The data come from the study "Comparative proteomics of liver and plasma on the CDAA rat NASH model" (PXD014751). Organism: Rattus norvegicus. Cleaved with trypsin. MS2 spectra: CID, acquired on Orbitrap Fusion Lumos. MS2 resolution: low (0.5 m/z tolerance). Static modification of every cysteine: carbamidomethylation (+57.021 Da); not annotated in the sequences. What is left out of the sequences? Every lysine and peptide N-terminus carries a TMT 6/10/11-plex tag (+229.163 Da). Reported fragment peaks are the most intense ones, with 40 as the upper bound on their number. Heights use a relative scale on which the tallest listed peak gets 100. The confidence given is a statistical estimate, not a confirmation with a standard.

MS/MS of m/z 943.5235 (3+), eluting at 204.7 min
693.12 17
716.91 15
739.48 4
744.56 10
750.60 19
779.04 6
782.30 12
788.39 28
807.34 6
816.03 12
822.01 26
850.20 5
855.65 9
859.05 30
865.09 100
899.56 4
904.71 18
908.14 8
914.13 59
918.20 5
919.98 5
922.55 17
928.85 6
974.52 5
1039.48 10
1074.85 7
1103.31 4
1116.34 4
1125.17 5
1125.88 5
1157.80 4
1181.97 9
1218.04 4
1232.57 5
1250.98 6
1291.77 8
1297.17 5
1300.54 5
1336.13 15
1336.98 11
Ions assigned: 1157.80 is y17(2+); 1250.98 is y19(2+); 739.48 is b10(2+); 918.20 is b11(2+); 1039.48 is b13(2+); 693.12 is b13(3+); 1074.85 is b14(2+); 716.91 is b14(3+); 1125.17 is b15(2+); 750.60 is b15(3+); 1181.97 is b16(2+); 822.01 is b17(3+); 865.09 is b18(3+); 914.13 is b19(3+); 788.39 is b6-H2O or b16(3+)
Proposed peptides: {"VGEFSGANKEKLEATITEFA": "99%"}
Modifications: only the fixed ones
Error: -3.2 ppm
Matched intensity: 59%
Bond coverage: 11 of 19
Precursor neutral mass: 2827.549 Da